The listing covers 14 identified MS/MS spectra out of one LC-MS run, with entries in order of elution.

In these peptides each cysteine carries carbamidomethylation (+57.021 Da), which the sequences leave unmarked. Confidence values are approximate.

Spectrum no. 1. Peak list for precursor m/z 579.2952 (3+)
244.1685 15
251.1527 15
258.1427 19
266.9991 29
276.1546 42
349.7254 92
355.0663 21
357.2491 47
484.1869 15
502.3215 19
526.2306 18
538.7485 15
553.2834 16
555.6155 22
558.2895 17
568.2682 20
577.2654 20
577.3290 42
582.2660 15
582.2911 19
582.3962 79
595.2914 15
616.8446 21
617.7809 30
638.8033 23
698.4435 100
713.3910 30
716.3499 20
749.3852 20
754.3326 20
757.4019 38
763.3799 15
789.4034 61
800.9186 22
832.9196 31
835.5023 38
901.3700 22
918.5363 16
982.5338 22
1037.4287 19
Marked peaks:
y2: 276.1546
y4: 502.3215
y6: 698.4435
y6(2+): 349.7254
y7: 835.5023
y8: 982.5338
y10(2+): 616.8446
y13(2+): 789.4034
y14(2+): 832.9196
y14(3+): 555.6155
b7: 754.3326
b8: 901.3700
b11(2+): 617.7809
y2-18: 258.1427
y8-64: 918.5363
y13-64(2+): 757.4019
y14-64(2+): 800.9186
Proposed peptide: ASSEEHLM(ox)HPVLIEK
Match confidence: 99%
Modifications: oxidation on M8 | Share of listed intensity explained: 53%

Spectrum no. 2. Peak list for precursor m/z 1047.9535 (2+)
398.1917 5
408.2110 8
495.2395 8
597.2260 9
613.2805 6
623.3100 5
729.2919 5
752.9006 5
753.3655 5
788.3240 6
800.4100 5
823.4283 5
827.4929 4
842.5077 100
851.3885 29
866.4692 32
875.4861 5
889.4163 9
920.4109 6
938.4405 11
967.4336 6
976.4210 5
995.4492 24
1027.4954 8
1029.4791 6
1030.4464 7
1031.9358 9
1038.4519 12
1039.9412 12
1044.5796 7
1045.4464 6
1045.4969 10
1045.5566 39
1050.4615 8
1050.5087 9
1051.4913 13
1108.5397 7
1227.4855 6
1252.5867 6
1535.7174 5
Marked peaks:
y4: 408.2110
y5: 495.2395
y6: 623.3100
y8: 851.3885
y9: 938.4405
y10: 995.4492
y11: 1108.5397
y13: 1252.5867
y9-18: 920.4109
b6-17: 597.2260
b13-17: 1227.4855
Proposed peptide: DGQQNANDGSIGSPMQSSSSK
Match confidence: 90%
Modifications: none | Share of listed intensity explained: 25%

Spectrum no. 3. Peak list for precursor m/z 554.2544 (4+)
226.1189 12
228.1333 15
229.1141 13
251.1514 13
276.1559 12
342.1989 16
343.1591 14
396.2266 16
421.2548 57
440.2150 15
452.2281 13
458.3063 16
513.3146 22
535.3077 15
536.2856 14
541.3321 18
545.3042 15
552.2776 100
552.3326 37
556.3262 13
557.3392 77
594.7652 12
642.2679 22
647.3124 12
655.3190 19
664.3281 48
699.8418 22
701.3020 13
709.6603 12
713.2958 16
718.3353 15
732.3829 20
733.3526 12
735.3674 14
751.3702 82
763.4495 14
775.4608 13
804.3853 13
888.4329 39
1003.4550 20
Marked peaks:
y3: 421.2548
y4: 536.2856
y5: 664.3281
y6: 751.3702
y7: 888.4329
y8: 1003.4550
y12(2+): 699.8418
y13(2+): 735.3674
y19(3+): 709.6603
y5-17: 647.3124
y6-18: 733.3526
y11-18(2+): 655.3190
NID internal: 343.1591
APNI internal: 396.2266
PNID internal: 440.2150
Proposed peptide: SSGDNFHAAPNIDHSQDFVR
Match confidence: 90%
Modifications: none | Share of listed intensity explained: 42%

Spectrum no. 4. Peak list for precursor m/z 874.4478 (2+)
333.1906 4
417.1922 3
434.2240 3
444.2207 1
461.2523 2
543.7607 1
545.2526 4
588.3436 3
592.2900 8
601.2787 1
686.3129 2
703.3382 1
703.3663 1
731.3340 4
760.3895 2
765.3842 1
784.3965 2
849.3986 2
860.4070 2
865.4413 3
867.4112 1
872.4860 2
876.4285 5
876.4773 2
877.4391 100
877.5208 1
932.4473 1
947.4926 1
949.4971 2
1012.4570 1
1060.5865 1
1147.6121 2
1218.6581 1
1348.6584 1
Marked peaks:
y5: 588.3436
y6: 703.3663
y8: 947.4926
y9: 1060.5865
y10: 1147.6121
y11: 1218.6581
y14(2+): 760.3895
b6: 601.2787
b9: 932.4473
p-18(2+): 865.4413
Proposed peptide: LDEATASLMLDTRPSK
Match confidence: 90%
Modifications: none | Share of listed intensity explained: 10%

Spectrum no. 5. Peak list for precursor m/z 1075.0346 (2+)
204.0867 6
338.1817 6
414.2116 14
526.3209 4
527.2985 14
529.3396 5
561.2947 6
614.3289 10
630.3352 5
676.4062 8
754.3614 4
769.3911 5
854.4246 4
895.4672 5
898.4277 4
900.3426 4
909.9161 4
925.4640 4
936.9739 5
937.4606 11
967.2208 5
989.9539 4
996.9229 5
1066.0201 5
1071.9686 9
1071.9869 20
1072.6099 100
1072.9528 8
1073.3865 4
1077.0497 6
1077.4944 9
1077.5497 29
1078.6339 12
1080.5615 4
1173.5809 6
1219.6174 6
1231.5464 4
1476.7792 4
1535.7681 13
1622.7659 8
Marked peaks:
y5: 529.3396
y6: 676.4062
y14: 1535.7681
y15: 1622.7659
y17(2+): 936.9739
b3: 414.2116
b4: 527.2985
b5: 614.3289
p-18(2+): 1066.0201
HIS internal: 338.1817
Proposed peptide: LYHISPSTCIDADFPATLK
Match confidence: 90%
Modifications: only the fixed ones | Share of listed intensity explained: 23%

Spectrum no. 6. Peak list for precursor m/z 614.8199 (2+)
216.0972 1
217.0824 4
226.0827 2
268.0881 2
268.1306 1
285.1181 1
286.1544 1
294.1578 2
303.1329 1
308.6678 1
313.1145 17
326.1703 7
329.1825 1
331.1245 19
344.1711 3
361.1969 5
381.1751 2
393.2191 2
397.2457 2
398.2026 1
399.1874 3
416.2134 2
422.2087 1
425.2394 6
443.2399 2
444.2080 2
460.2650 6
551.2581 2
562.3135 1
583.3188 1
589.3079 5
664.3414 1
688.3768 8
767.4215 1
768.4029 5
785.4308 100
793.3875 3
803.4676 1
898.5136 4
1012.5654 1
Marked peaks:
y2: 361.1969
y3: 460.2650
y4: 589.3079
y5: 688.3768
y6: 785.4308
y6(2+): 393.2191
y7: 898.5136
y8: 1012.5654
b2: 217.0824
b3: 331.1245
b4: 444.2080
y2-17: 344.1711
y3-17: 443.2399
y6-18: 767.4215
y6-17: 768.4029
b3-18: 313.1145
a3: 303.1329
a4: 416.2134
TN internal: 216.0972
VW internal: 286.1544
PVE internal: 326.1703
TNI internal: 329.1825
PVEV internal: 425.2394
Proposed peptide: DTNIPVEVWR
Match confidence: 99%
Modifications: none | Share of listed intensity explained: 88%

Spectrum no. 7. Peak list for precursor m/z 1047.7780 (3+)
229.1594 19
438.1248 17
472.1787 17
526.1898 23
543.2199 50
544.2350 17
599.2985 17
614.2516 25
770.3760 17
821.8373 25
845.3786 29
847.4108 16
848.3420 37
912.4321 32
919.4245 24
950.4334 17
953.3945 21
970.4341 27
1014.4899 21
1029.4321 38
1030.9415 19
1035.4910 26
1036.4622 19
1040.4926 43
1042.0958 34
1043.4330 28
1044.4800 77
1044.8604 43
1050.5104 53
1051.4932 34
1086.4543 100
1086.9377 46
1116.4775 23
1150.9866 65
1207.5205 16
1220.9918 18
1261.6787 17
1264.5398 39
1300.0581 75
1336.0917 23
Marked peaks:
y8: 912.4321
y19(2+): 1029.4321
y21(2+): 1086.4543
y22(2+): 1150.9866
y23(2+): 1207.5205
y24(2+): 1264.5398
y25(2+): 1300.0581
b5: 472.1787
b6: 543.2199
b7: 614.2516
b10: 970.4341
b18(2+): 848.3420
b6-17: 526.1898
b10-17: 953.3945
p-17(3+): 1042.0958
Proposed peptide: AGDNNAANLEGGSGDSHQSDQGFFDAAFADR
Match confidence: 90%
Modifications: none | Share of listed intensity explained: 47%

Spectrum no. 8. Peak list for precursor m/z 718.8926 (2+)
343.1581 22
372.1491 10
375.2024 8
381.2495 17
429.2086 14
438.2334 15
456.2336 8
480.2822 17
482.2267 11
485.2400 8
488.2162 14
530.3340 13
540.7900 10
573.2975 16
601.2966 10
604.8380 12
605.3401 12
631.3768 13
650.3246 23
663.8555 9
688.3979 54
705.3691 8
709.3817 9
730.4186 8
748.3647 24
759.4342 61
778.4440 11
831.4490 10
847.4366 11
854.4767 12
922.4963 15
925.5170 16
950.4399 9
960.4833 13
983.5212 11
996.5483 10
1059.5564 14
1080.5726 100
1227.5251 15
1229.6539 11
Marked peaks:
y4: 480.2822
y7: 854.4767
y8: 983.5212
y9: 1080.5726
y9(2+): 540.7900
y10(2+): 604.8380
NFL internal: 375.2024
PENF internal: 488.2162
PENFL internal: 601.2966
PENFLF internal: 748.3647
y10(2+) 13C: 605.3401
Proposed peptide: DLKPENFLFVSK
Match confidence: 90%
Modifications: none | Share of listed intensity explained: 34%

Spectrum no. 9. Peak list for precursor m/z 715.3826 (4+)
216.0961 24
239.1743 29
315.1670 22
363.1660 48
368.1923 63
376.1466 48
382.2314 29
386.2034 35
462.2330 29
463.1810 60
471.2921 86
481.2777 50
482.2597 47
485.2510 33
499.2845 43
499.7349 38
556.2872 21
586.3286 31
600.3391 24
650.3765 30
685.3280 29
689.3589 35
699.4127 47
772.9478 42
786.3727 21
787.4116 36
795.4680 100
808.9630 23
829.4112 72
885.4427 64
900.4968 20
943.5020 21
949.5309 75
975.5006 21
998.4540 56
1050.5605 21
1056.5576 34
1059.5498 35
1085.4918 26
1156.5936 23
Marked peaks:
y5: 471.2921
y9: 795.4680
y12(2+): 600.3391
y14(2+): 699.4127
y15(2+): 772.9478
y19(2+): 949.5309
y21(2+): 1050.5605
y23(3+): 787.4116
b4: 386.2034
b5: 499.2845
b4-18: 368.1923
b5-18: 481.2777
b5-17: 482.2597
LNS internal: 315.1670
PYDS internal: 463.1810
Proposed peptide: ALNSLPYDSPGQAFVVFEKPAGVPAVGK
Match confidence: 90%
Modifications: none | Share of listed intensity explained: 47% | From protein: Coatomer subunit gamma (At4g34450, Q0WW26)

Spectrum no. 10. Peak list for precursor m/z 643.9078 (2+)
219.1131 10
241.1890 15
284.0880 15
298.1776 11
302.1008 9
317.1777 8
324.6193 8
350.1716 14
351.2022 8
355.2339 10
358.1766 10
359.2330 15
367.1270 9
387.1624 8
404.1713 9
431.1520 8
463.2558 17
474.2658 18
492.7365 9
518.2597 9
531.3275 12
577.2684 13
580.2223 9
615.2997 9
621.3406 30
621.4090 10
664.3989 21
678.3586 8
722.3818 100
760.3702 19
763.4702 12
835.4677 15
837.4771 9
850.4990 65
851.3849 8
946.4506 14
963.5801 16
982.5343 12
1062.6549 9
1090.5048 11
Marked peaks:
y5: 664.3989
y6: 763.4702
y7: 850.4990
y8: 963.5801
Proposed peptide: LLPISVYLLQK
Match confidence: 90%
Modifications: none | Share of listed intensity explained: 18%

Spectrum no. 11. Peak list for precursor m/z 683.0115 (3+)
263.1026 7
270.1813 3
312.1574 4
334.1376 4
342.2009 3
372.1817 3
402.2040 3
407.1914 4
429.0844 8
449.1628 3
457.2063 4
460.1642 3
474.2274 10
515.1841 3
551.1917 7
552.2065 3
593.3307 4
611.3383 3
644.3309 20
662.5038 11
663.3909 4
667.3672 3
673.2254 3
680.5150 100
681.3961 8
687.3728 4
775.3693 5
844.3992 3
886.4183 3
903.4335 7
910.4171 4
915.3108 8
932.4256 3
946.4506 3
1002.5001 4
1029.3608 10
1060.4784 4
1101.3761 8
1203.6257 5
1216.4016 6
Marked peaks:
y4: 474.2274
y6: 644.3309
y7: 775.3693
y8: 903.4335
y9: 1002.5001
b9: 946.4506
y4-17: 457.2063
y8-17: 886.4183
Proposed peptide: GVDYPDVSLVVQMGLPSDR
Match confidence: 90%
Modifications: none | Share of listed intensity explained: 18%

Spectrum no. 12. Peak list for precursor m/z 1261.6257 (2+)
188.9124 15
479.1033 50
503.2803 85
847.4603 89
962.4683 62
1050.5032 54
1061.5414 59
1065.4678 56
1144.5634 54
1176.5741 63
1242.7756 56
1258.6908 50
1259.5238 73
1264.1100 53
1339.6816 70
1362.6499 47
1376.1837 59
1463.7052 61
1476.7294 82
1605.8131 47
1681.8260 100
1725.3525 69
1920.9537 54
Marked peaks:
y4: 503.2803
y8: 847.4603
y9: 962.4683
y10: 1061.5414
y11: 1176.5741
y12: 1362.6499
y17: 1920.9537
Proposed peptide: TSAAASLGM(ox)IQLWDVDSGLSQLDK
Match confidence: 90%
Modifications: oxidation on M9 | Share of listed intensity explained: 33% | From protein: 26S proteasome non-ATPase regulatory subunit 2 homolog A (RPN1A, Q9SIV2)

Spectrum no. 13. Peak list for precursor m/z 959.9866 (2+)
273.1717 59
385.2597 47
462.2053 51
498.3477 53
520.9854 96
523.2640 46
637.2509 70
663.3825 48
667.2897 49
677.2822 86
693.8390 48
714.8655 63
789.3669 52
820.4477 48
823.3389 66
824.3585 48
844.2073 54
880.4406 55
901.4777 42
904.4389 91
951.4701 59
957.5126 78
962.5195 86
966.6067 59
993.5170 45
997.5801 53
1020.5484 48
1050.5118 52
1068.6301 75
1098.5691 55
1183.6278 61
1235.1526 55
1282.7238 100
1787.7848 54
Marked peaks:
y3: 385.2597
y4: 498.3477
y9: 997.5801
y10: 1068.6301
y11: 1183.6278
y12: 1282.7238
b5: 637.2509
p-17(2+): 951.4701
Proposed peptide: SDTWFVDALNQSGLLPR
Match confidence: 90%
Modifications: none | Share of listed intensity explained: 25%

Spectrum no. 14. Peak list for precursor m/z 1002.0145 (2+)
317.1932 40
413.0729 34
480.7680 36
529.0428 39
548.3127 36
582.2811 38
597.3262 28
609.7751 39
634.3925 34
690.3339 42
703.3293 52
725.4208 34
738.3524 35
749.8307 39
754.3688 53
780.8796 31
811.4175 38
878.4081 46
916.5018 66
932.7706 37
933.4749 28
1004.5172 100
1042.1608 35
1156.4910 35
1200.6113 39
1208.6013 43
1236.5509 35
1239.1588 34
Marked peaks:
y3: 317.1932
y6: 690.3339
y8: 916.5018
b6: 597.3262
b8: 811.4175
b11: 1200.6113
Proposed peptide: SPLIADDVFEIIMQNAAR
Match confidence: 90%
Modifications: none | Share of listed intensity explained: 22%

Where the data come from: The sample analysed here came from Arabidopsis thaliana. Sample details: extract: IgG bead affinity purification, in-gel tryptic digest. Protein digestion was performed with trypsin. Instrument = maXis.